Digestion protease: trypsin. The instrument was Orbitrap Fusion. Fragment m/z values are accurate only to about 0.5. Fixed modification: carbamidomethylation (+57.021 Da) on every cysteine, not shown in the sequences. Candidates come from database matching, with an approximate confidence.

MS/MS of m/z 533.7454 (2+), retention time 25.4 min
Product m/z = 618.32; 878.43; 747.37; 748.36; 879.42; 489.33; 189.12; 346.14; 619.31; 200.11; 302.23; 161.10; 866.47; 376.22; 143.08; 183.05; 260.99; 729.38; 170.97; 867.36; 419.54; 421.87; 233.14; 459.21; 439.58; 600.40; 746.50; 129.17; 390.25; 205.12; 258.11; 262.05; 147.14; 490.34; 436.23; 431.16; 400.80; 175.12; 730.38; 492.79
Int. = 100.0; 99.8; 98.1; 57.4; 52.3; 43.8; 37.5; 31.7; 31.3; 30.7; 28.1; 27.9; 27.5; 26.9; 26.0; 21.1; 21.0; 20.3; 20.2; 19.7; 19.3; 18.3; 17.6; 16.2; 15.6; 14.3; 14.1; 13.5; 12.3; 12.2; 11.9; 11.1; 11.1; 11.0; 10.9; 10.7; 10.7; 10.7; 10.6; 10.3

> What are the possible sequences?
AETGQSAM(+15.99)QK
Conf.: firm

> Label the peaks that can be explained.
y(1)-18 (129.17); y(1) (147.14); b(2)-18 (183.05); y(2)-17 (258.11); b(3) (302.23); y(8) (866.47); y(8) iso1 (867.36)

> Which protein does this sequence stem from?
S5 DRBM domain-containing protein (At1g64880, A0A178WD24), residues 400 to 409; number of other genes with the same peptide: 2.